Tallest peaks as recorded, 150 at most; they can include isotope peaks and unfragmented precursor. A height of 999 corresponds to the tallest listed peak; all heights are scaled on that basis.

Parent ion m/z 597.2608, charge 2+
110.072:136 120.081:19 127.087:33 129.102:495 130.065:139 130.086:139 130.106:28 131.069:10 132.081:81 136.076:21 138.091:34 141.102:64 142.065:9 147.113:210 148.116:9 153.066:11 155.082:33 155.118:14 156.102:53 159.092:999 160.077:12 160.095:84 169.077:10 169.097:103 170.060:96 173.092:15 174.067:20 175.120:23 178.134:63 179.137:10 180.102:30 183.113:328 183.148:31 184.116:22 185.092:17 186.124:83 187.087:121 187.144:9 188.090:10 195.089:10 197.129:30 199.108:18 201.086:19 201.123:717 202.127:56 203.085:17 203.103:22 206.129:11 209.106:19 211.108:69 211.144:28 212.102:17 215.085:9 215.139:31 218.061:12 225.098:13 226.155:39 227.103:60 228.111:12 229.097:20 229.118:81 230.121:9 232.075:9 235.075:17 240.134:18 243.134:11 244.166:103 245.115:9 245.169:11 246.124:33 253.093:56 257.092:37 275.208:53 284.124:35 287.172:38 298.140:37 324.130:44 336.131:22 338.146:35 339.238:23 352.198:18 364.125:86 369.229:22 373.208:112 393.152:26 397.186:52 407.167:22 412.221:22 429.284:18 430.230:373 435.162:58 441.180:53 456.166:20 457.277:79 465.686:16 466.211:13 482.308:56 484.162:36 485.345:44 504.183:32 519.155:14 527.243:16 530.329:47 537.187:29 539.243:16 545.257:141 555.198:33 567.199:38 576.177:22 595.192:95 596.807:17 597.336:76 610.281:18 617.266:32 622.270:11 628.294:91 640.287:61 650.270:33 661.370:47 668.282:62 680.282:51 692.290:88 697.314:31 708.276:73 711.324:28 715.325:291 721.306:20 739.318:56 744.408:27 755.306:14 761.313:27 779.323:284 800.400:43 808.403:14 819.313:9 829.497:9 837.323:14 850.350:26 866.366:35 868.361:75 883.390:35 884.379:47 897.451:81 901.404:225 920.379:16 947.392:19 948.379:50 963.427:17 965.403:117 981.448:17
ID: EVWSM(ox)DGPEK
Conf.: 99%
Bonds covered: 7 of 9 | From protein: peptidylprolyl isomerase (LOC118269798, A0A2H1W3B0) | Organism: Spodoptera frugiperda | Residues the ladder does not order: E1-V2, P8-E9
Explained peaks: 147.113 (y1); 373.208 (y3); 430.230 (y4); 545.257 (y5); 692.290 (y6); 779.323 (y7); 965.403 (y8); 229.118 (b2); 129.102 (y1-18); 130.086 (y1-17); 412.221 (y4-18); 527.243 (y5-18); 628.294 (y6-64); 715.325 (y7-64); 761.313 (y7-18); 901.404 (y8-64); 947.392 (y8-18); 948.379 (y8-17); 211.108 (b2-18); 397.186 (b3-18); 201.123 (a2); 127.087 (internal GP-28); 155.082 (internal GP); 199.108 (internal PE-28); 227.103 (internal PE); 235.075 (internal SM(ox)); 284.124 (internal GPE); 159.092 (imm(W)); 130.106 (y1-18 iso1); 148.116 (y1 iso1); 160.095 (imm(W) iso1); 202.127 (a2 iso1); 230.121 (b2 iso1)

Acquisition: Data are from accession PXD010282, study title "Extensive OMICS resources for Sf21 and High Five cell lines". Organisms in this study: Spodoptera frugiperda and Trichoplusia ni. Sample conditions: strain: Sf21; material: cells; extract: tryptic peptides, high pH reversed-phase prefractionated; method: MaxQuant Andromeda peak list, HCD FTMS. Proteins were cut into peptides with trypsin. These are deconvoluted peaks, so an ion of higher charge, the precursor included, can appear at its 1+ m/z.